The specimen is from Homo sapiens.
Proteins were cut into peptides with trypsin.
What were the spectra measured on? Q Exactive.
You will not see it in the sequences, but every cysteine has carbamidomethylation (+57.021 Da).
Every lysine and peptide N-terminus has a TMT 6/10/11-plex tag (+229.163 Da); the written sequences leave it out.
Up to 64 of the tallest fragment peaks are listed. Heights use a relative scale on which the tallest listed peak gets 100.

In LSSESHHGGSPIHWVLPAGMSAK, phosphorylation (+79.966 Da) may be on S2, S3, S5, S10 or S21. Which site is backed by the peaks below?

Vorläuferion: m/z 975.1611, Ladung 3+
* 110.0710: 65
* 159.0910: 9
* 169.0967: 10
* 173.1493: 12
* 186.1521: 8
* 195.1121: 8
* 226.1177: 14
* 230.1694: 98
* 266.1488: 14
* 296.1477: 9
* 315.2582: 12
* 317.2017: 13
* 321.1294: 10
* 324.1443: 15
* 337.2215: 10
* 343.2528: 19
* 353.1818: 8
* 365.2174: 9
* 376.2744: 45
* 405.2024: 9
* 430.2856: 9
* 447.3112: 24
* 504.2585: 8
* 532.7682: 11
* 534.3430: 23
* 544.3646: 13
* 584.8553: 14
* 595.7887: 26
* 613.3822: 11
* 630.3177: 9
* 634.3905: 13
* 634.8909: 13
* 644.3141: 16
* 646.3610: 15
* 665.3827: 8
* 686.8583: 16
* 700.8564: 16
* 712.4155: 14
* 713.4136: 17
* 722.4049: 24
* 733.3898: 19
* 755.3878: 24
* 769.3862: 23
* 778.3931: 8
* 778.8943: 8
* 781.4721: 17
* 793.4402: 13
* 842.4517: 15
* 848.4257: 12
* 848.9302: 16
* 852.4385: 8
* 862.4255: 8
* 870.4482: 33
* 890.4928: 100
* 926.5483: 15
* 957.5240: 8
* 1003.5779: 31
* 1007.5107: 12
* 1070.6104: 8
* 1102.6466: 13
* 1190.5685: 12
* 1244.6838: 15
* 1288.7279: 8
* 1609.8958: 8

On the basis of b5 at 733.3898, b6 at 870.4482 and b7 at 1007.5107, the site that fits is S10, not S5. Checked against b4 at 646.3610, b5 at 733.3898 and b6 at 870.4482: S10 fits, no fit for S3. b4 at 646.3610, b5 at 733.3898 and b6 at 870.4482 can be matched with the modification on S10, but not with it on S2. It is on S10, making the peptide LSSESHHGGS[Phospho]PIHWVLPAGMSAK.

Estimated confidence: 0.99
Explained peaks: 110.0710 [H immonium], 159.0910 [W immonium], 169.0967 [internal PA], 226.1177 [internal PAG], 230.1694 [whole tag], 296.1477 [internal HW-CO], 315.2582 [a1], 324.1443 [internal HW], 343.2528 [b1], 376.2744 [y1], 430.2856 [b2], 447.3112 [y2], 504.2585 [b7++], 532.7682 [b8++], 534.3430 [y3], 595.7887 [b10-H3PO4++], 644.3141 [b11-H3PO4++], 646.3610 [b4], 665.3827 [y4], 700.8564 [b12-H3PO4++], 722.4049 [y5], 733.3898 [b5], 769.3862 [b13-H3PO4++], 793.4402 [y6], 842.4517 [a6], 852.4385 [b6-H2O], 862.4255 [b14-H3PO4++], 870.4482 [b6], 890.4928 [y7], 1003.5779 [y8], 1007.5107 [b7], 1102.6466 [y9], 1190.5685 [b10-H3PO4], 1288.7279 [y10]